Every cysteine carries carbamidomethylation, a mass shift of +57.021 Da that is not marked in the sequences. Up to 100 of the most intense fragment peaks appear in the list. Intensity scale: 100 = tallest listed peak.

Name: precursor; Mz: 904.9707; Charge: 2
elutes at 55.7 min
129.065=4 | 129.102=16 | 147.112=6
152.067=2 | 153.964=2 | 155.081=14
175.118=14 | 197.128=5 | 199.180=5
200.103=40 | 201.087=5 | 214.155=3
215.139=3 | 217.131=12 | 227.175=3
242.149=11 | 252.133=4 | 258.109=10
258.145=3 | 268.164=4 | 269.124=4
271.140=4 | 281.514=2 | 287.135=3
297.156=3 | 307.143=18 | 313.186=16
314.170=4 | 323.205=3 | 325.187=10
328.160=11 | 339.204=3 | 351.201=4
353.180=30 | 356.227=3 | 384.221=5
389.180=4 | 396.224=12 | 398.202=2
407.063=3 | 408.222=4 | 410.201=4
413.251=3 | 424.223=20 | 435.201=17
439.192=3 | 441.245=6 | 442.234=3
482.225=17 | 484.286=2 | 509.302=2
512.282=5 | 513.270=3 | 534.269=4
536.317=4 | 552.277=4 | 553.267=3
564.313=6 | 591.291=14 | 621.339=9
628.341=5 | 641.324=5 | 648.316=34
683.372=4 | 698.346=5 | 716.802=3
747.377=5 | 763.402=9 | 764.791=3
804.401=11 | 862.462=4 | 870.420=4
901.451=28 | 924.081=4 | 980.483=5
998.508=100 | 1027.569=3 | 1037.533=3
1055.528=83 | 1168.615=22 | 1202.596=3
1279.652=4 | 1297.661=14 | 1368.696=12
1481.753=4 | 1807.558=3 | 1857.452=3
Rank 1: GAAQLAELGPPGVGGVGACK
Confidence: 0.99
Calculated monoisotopic mass: 1807.9251 Da; Mass error: +1.0 ppm; Source protein: 1-phosphatidylinositol 4,5-bisphosphate phosphodiesterase beta-2 (PLCB2, Q00722); Position in protein: 927-946; Residues the ladder does not order: G1-A2, G17-A18
Assignments: 147.112 -> y1 | 307.143 -> y2 | 435.201 -> y4 | 534.269 -> y5 | 591.291 -> y6 | 648.316 -> y7 | 747.377 -> y8 | 804.401 -> y9 | 901.451 -> y10 | 998.508 -> y11 | 1055.528 -> y12 | 1168.615 -> y13 | 1297.661 -> y14 | 1368.696 -> y15 | 129.065 -> b2 | 200.103 -> b3 | 328.160 -> b4 | 441.245 -> b5 | 512.282 -> b6 | 641.324 -> b7 | 129.102 -> y1-H2O | 1279.652 -> y14-H2O | 424.223 -> b5-NH3 | 413.251 -> a5 | 484.286 -> a6 | 155.081 -> int. GP | 201.087 -> int. AE | 214.155 -> int. QL-CO | 242.149 -> int. QL | 252.133 -> int. GPP | 268.164 -> int. LGP | 271.140 -> int. AAQ | 313.186 -> int. AQL | 314.170 -> int. LAE | 351.201 -> int. PPGV | 384.221 -> int. AAQL | 408.222 -> int. PPGVG

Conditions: The sample material stems from Homo sapiens. Sample conditions: clinical group: rheumatoid arthritis; material: CD19+ B cells; treatment: tocilizumab; time: 4 months; method: LC-MS/MS Q Exactive. Digestion enzyme: trypsin. Acquired with HCD fragmentation.